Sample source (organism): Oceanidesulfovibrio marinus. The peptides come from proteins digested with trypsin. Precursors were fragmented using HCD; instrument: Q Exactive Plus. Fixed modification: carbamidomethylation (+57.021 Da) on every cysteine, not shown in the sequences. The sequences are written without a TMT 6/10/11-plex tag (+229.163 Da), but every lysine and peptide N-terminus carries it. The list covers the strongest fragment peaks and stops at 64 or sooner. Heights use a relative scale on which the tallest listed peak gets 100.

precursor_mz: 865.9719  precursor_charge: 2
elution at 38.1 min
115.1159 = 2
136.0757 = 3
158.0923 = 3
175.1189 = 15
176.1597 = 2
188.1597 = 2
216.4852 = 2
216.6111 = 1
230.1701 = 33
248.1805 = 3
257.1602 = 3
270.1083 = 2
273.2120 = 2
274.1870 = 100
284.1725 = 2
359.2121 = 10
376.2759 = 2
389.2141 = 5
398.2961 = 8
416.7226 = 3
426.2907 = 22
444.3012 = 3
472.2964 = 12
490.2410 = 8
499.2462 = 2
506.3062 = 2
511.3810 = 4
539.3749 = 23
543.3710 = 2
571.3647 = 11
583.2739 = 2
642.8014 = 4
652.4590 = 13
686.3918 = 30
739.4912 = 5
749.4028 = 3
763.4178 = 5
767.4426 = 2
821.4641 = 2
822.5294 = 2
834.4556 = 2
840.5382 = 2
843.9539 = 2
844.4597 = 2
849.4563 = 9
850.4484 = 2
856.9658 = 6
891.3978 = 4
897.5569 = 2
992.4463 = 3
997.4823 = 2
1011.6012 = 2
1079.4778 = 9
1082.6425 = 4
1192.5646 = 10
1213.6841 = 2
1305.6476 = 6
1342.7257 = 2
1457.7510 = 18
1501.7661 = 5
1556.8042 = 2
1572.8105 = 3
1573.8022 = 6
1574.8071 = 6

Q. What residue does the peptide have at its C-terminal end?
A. R = arginine.

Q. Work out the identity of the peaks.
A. 175.1189: y1, 274.1870: y2, 389.2141: y3, 891.3978: y9, 992.4463: y10, 1079.4778: y11, 1192.5646: y12, 1305.6476: y13, 426.2907: b2, 539.3749: b3, 652.4590: b4, 739.4912: b5, 840.5382: b6, 897.5569: b7, 1011.6012: b9, 1082.6425: b10, 1213.6841: b11, 1342.7257: b12, 1457.7510: b13, 158.0923: y1-NH3, 257.1602: y2-NH3, 822.5294: b6-H2O, 398.2961: a2, 511.3810: a3, 856.9658: parent-H2O^2, 230.1701: tag ion

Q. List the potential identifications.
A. PVILSTGGGAMEDVR
ID confidence: 99%

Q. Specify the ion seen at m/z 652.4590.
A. Peak m/z 652.4590 -> b4: the first 4 residues (PVIL), charge 1+.

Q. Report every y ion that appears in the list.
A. y1, y2, y3, y9, y10, y11, y12 and y13.